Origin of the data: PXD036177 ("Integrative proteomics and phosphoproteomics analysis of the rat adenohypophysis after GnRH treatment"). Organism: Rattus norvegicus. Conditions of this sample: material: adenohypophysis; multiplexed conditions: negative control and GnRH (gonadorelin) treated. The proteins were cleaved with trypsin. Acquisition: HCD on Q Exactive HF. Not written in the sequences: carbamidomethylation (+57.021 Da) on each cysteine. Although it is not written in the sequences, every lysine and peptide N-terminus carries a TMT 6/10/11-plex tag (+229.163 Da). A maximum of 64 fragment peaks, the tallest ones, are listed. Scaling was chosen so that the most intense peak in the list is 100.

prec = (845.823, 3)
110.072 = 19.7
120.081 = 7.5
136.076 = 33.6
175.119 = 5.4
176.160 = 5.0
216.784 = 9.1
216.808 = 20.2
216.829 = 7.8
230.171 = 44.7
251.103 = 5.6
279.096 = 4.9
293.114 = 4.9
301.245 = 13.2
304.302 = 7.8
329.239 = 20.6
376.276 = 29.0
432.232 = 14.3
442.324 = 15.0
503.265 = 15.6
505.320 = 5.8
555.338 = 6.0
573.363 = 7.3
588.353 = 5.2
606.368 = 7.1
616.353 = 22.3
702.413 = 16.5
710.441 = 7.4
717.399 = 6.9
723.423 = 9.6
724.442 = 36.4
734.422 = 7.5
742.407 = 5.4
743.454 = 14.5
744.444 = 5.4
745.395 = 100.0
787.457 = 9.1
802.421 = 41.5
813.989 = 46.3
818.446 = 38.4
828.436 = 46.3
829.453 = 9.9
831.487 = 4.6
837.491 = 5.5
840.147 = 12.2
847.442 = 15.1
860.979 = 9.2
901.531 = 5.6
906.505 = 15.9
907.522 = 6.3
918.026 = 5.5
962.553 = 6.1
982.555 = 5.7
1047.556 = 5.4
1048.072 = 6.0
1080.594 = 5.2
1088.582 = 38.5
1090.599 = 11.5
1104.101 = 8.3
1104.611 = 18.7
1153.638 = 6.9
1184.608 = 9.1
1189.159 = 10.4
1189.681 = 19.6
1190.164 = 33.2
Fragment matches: 120.081 is immonium F; 230.171 is cleaved tag; 301.245 is a1; 329.239 is b1; 376.276 is y1; 432.232 is y5++; 442.324 is b2; 505.320 is y2; 573.363 is b3; 588.353 is y3-H2O; 606.368 is y3; 702.413 is b4; 717.399 is y4-NH3; 723.423 is y8++; 724.442 is b8++; 734.422 is y4; 787.457 is y9++; 840.147 is precursor-NH3+++; 860.979 is y10++; 901.531 is b11++; 962.553 is b6; 1047.556 is y13++; 1080.594 is b14++; 1088.582 is y7; 1090.599 is b7; 1104.101 is y14++; 1104.611 is y14++ M+1
Top candidate: VLMEIFQKPQEQTEK
Reliability: very strong
Modifications: only the fixed ones | Formula: C106[13C]12H194N23[15N]3O32S | Calculated mass: 2534.4387 Da | Backbone bonds with an ion: 13 of 14 | Species: Rattus norvegicus